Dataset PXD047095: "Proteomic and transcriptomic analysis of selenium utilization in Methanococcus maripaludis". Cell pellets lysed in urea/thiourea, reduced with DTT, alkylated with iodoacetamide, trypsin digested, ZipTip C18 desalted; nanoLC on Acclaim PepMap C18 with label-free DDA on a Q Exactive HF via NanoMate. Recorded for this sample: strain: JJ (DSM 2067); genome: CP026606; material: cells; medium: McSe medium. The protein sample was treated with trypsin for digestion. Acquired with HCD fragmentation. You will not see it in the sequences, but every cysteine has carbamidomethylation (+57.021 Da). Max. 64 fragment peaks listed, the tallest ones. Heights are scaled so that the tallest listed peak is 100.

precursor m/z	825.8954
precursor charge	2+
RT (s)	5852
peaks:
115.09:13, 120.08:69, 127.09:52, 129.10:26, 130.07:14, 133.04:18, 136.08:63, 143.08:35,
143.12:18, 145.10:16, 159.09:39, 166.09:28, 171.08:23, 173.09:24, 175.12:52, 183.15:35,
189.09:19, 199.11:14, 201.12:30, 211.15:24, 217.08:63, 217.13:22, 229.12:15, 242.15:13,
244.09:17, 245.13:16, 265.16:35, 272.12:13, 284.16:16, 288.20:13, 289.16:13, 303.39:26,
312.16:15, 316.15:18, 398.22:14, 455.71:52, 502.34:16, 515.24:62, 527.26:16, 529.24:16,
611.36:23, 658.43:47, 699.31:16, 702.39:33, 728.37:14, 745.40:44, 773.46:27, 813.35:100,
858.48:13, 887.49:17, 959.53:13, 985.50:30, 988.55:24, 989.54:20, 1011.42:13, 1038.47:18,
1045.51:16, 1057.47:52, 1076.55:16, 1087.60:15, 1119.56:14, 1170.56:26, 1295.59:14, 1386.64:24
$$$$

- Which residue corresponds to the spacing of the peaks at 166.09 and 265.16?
  Gap: 99.07 | Match: valine (V) | Residue mass: 99.07

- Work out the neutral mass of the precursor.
  Neutral mass: 1649.776 Da; formula: (m/z − 1.00728) × 2.

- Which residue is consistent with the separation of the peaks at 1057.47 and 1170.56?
  A residue mass of 113.08, that of leucine or isoleucine (L/I), matches the observed gap of 113.09.

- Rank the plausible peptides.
    IFHEGDNPFLSEVF	99%

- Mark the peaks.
  120.08: imm. F
166.09: y1
265.16: y2
316.15: SEV internal
398.22: b3
455.71: b8++
527.26: b4
529.24: b9++
699.31: b6
813.35: b7
1057.47: b9
1170.56: b10
1386.64: b12

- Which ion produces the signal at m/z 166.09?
  mz=166.09; ion=y1; description=the last residue (F), charge 1+

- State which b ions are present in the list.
  b3, b4, b6, b7, b8, b9, b10 and b12.

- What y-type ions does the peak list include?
  y1 and y2.

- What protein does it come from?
  Transcription termination factor FttA (fttA, Q6LZD5), residues 468 to 481.